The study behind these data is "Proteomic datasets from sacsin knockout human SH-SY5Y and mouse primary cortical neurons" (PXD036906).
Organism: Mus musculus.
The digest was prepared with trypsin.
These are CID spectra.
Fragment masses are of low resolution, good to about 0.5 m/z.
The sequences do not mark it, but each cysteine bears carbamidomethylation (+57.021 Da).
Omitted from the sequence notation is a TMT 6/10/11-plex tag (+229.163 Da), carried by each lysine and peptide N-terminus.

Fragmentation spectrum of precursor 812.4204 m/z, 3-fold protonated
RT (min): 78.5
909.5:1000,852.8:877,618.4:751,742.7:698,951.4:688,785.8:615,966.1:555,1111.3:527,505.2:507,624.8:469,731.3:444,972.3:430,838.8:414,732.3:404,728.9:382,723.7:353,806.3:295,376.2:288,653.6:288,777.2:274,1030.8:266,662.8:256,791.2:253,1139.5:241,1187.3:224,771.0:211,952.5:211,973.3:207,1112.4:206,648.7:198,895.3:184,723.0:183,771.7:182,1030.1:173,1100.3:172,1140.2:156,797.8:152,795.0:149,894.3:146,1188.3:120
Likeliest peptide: AFVYFDQSHCGYLLEK
Confidence: 99%
PTMs: only the fixed ones; Elemental formula: C108[13C]8H169N23[15N]2O30S; Calculated mass: 2434.2397 Da; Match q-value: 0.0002; From protein: Cell division cycle and apoptosis regulator protein 1 (Ccar1, Q8CH18); Position in protein: 924-939; Species: Mus musculus; Neutral mass: 2434.239 Da; Order taken from the database: A1-D6
What each peak is: 376.2 (y1), 505.2 (y2), 618.4 (y3), 624.8 (y8^2+), 662.8 (b9^2+), 731.3 (y4), 742.7 (b10^2+), 806.3 (parent-H2O^3+), 852.8 (b12^2+), 894.3 (y5), 909.5 (b13^2+), 951.4 (y6), 952.5 (y6 M+1), 966.1 (b14^2+), 972.3 (b6), 973.3 (b6 M+1), 1030.8 (b15^2+), 1100.3 (b7), 1111.3 (y7), 1112.4 (y7 M+1), 1187.3 (b8), 1188.3 (b8 M+1)